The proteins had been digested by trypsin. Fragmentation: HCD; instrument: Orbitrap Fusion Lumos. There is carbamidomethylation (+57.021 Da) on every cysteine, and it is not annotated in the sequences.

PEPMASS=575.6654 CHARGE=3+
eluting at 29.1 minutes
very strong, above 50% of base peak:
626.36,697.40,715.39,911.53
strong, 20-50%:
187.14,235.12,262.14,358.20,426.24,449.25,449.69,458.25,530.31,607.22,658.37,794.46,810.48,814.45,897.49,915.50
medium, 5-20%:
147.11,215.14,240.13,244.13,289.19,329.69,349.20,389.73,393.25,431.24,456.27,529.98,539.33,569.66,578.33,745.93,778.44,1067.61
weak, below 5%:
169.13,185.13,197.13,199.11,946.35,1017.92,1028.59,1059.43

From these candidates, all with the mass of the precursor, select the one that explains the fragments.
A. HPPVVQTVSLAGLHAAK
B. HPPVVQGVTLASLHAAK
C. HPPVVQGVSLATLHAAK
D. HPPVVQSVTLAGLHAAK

B fits best. Matched fragment ions of the b and y series: 12 for A, 24 for B, 17 for C and 12 for D.

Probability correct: 99%
Ion assignments:
147.11: y(1)
169.13: int. PV-CO
185.13: int. LA
187.14: int. TL-CO
197.13: int. PV
215.14: int. TL
235.12: b(2)
289.19: y(3)
329.69: b(6)(2+)
349.20: y(7)(2+)
358.20: b(7)(2+)
393.25: int. PPVV
426.24: y(4)
431.24: b(4)
449.25: b(9)-H2O(2+)
456.27: y(9)(2+)
458.25: b(9)(2+)
529.98: y(16)(3+)
530.31: b(5)
539.33: y(5)
569.66: precursor-H2O(3+)
578.33: int. PPVVQG
626.36: y(6)
658.37: b(6)
697.40: y(7)
715.39: b(7)
745.93: y(15)(2+)
794.46: y(16)(2+)
810.48: y(8)
814.45: b(8)
897.49: b(9)-H2O
911.53: y(9)
915.50: b(9)
1028.59: b(10)
1067.61: y(11)